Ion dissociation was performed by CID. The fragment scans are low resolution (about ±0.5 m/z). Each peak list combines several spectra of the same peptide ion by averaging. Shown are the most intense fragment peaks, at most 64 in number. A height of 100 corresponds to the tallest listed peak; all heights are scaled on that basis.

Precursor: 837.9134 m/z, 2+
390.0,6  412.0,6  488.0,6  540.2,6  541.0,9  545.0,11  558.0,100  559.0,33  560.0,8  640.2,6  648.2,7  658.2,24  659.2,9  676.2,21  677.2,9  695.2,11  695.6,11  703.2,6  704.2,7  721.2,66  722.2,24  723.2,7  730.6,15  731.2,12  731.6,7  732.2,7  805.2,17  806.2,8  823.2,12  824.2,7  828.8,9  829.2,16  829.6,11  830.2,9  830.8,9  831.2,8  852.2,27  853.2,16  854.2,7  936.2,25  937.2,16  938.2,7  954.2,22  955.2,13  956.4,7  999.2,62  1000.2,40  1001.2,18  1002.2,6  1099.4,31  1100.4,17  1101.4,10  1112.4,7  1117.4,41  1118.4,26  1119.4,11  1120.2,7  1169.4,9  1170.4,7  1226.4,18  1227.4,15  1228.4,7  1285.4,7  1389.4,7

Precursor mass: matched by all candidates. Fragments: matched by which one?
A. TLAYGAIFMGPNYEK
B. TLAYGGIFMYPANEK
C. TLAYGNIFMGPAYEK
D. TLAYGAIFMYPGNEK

TLAYGGIFMYPANEK, candidate B.

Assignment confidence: 99%
Peak assignments:
mz,ion
390.0,y3
558.0,y5
721.2,y6
852.2,y7
999.2,y8
1112.4,y9
1169.4,y10
1226.4,y11
1389.4,y12
695.2,y12²⁺
730.6,y13²⁺
676.2,b7
823.2,b8
954.2,b9
1117.4,b10
1285.4,b12
540.2,y5-H2O
541.0,y5-NH3
703.2,y6-H2O
704.2,y6-NH3
488.0,b5-H2O
658.2,b7-H2O
805.2,b8-H2O
936.2,b9-H2O
1099.4,b10-H2O
648.2,a7
828.8,precursor-H2O²⁺
559.0,y5 isotope
659.2,b7-H2O isotope
677.2,b7 isotope
722.2,y6 isotope
806.2,b8-H2O isotope
824.2,b8 isotope
853.2,y7 isotope
937.2,b9-H2O isotope
955.2,b9 isotope
1000.2,y8 isotope
1100.4,b10-H2O isotope
1118.4,b10 isotope
1170.4,y10 isotope
1227.4,y11 isotope